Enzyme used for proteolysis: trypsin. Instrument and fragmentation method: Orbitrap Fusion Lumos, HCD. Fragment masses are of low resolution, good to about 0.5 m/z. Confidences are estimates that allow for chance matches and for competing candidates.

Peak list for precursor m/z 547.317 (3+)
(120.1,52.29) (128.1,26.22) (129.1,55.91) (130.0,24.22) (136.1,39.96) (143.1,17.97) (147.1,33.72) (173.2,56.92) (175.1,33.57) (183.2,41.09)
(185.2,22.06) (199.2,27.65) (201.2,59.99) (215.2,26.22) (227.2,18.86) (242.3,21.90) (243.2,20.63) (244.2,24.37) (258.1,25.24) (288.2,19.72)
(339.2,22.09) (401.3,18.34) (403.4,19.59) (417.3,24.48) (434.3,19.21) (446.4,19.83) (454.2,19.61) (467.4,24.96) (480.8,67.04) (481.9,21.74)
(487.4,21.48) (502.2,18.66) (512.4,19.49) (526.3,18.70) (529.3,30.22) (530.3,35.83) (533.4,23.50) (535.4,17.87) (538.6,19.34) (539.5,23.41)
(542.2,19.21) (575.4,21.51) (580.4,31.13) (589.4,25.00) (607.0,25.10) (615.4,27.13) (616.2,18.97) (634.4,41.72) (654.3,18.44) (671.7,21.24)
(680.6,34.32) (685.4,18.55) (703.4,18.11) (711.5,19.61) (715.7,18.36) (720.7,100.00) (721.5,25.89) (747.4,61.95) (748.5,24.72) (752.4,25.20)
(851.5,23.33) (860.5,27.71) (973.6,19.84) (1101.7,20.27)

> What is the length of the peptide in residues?
14 residues in total.

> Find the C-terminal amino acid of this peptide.
Lysine (K).

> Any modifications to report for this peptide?
Negative.

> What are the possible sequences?
VTPLQQLILTDRDK [0.99]

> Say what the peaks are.
y1 (147.1) | y4 (533.4) | y5 (634.4) | y6 (747.4) | y7 (860.5) | y8 (973.6) | y8²⁺ (487.4) | y9 (1101.7) | y10²⁺ (615.4) | y12²⁺ (720.7) | y12³⁺ (480.8) | b2 (201.2) | b5 (539.5) | y1-H2O (129.1) | y2-H2O (244.2) | y3-NH3 (401.3) | a2 (173.2) | y6+i (748.5)

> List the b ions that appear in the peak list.
b2 and b5.

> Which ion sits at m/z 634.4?
m/z 634.4 corresponds to y5, i.e. the last 5 residues (TDRDK), charge 1+.